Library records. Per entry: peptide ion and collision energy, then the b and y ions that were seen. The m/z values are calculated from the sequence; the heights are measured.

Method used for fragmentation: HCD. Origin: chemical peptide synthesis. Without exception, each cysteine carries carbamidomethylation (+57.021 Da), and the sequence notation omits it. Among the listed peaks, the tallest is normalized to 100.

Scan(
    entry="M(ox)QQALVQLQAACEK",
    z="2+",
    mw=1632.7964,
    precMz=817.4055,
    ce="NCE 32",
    mz_values=[147.113, 276.101, 276.155, 404.160, 436.186, 475.197, 507.223, 578.260, 588.281, 687.349, 706.319, 815.408, 819.403, 928.492, 947.461, 1046.530, 1159.614, 1230.651, 1358.710, 1486.768],
    intensity_values=[9, 100, 13, 90, 61, 79, 56, 73, 25, 10, 44, 4, 57, 4, 67, 81, 51, 51, 22, 1],
    assignment=["y1", "b2", "y2", "b3", "y3", "b4", "y4", "y5", "b5", "b6", "y6", "b7", "y7", "b8", "y8", "y9", "y10", "y11", "y12", "y13"]
)

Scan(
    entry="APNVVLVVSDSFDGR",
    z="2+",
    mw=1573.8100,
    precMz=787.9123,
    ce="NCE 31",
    mz_values=[169.097, 175.119, 232.140, 283.140, 382.208, 481.277, 581.268, 594.361, 693.429, 696.295, 752.394, 783.327, 882.395, 981.464, 1094.548, 1193.616, 1292.684, 1406.727],
    intensity_values=[11, 7, 33, 30, 53, 25, 24, 16, 9, 11, 6, 40, 50, 68, 100, 62, 11, 9],
    assignment=["b2", "y1", "y2", "b3", "b4", "b5", "y5", "b6", "b7", "y6", "y14^2", "y7", "y8", "y9", "y10", "y11", "y12", "y13"]
)

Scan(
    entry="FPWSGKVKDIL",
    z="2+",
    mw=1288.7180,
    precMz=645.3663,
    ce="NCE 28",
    mz_values=[132.102, 245.128, 245.186, 431.208, 465.763, 488.308, 518.240, 523.306, 571.832, 579.819, 587.376, 703.356, 772.493, 802.425, 859.525, 930.520, 1045.604, 1142.657],
    intensity_values=[6, 28, 11, 11, 6, 8, 6, 25, 100, 75, 8, 6, 14, 6, 31, 3, 50, 6],
    assignment=["y1", "b2", "y2", "b3", "b8^2", "y4", "b4", "y9^2", "y10^2", "b10^2", "y5", "b6", "y7", "b7", "y8", "b8", "y9", "y10"]
)

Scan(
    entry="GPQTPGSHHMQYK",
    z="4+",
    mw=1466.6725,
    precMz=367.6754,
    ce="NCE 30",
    mz_values=[147.113, 155.081, 283.140, 310.176, 353.671, 362.171, 384.188, 422.200, 438.235, 465.716, 494.227, 542.753, 569.275, 593.277, 706.334],
    intensity_values=[82, 74, 28, 68, 47, 93, 44, 49, 21, 33, 100, 78, 56, 8, 71],
    assignment=["y1", "b2", "b3", "y2", "y5^2", "y9^3", "b4", "y6^2", "y3", "y7^2", "y8^2", "y9^2", "y4", "y10^2", "y5"]
)

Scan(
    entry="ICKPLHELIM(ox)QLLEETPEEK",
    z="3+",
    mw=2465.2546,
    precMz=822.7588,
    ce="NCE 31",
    mz_values=[147.113, 274.122, 276.155, 439.731, 496.273, 502.251, 552.815, 603.298, 626.333, 690.362, 732.341, 746.904, 749.413, 803.446, 861.384, 974.468, 991.539, 1033.030, 1087.552, 1097.077, 1104.623, 1215.610],
    intensity_values=[28, 41, 17, 11, 33, 100, 22, 37, 11, 67, 11, 37, 9, 11, 63, 98, 22, 9, 28, 11, 11, 9],
    assignment=["y1", "b2", "y2", "b7^2", "b8^2", "y4", "b9^2", "y5", "b10^2", "b11^2", "y6", "b12^2", "b6", "b13^2", "y7", "y8", "b8", "y17^2", "y9", "y18^2", "b9", "y10"]
)

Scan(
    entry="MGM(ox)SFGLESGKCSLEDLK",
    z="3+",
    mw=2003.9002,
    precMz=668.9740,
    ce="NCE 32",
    mz_values=[147.113, 189.069, 260.197, 336.105, 375.224, 423.137, 432.710, 496.758, 504.266, 525.268, 568.784, 570.205, 617.350, 633.306, 689.848, 704.383, 718.359, 740.311, 791.893, 835.409, 864.413, 908.926, 937.437, 992.508, 1049.530, 1136.562, 1265.604, 1378.688, 1435.710],
    intensity_values=[45, 35, 100, 25, 20, 6, 4, 3, 12, 6, 21, 2, 7, 19, 13, 15, 65, 2, 48, 88, 31, 15, 58, 6, 17, 32, 17, 4, 11],
    assignment=["y1", "b2", "y2", "b3", "y3", "b4", "y7^2", "y8^2", "y4", "y9^2", "y10^2", "b5", "y5", "y11^2", "y12^2", "y6", "y13^2", "b7", "y14^2", "y15^2", "y7", "y16^2", "y17^2", "y8", "y9", "y10", "y11", "y12", "y13"]
)